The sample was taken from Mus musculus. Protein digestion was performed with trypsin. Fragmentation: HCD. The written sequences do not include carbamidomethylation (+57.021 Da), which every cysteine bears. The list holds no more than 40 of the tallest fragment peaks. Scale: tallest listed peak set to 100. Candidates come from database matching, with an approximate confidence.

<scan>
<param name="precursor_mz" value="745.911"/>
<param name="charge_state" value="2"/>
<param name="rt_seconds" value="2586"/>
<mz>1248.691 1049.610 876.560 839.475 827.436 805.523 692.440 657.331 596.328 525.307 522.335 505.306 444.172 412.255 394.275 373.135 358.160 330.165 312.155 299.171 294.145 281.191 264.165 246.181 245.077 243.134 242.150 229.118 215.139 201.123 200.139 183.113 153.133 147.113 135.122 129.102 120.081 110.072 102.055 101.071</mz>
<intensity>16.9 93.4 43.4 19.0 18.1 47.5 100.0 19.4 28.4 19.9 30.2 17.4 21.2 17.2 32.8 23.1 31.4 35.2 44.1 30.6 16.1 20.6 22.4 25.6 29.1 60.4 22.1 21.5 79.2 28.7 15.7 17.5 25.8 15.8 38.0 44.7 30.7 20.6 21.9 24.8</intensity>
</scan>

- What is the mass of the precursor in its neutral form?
  Multiplying (m/z − 1.00728) by 2 gives a neutral mass of 1489.807 Da.

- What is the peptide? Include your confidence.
  IEDEQAIGIQLQK[+6.0201]
Confidence: firm, 99%

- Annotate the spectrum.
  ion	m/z
y1+	153.13
y2+	281.19
y3+	394.28
y4+	522.34
y6+	692.44
y7+	805.52
y8+	876.56
y11+	1248.69
b2+	243.13
b3+	358.16
y1-H2O+	135.12
y2-NH3+	264.17
y4-NH3+	505.31
a2+	215.14
a3+	330.17
int IQ	242.15
int ED	245.08
int GIQ	299.17
int DEQ	373.14
int IGIQ	412.26
int DEQA	444.17
imm Q	101.07
imm E	102.06

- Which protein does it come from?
  Myosin-2 (Myh2, G3UW82), residues 1101 to 1113.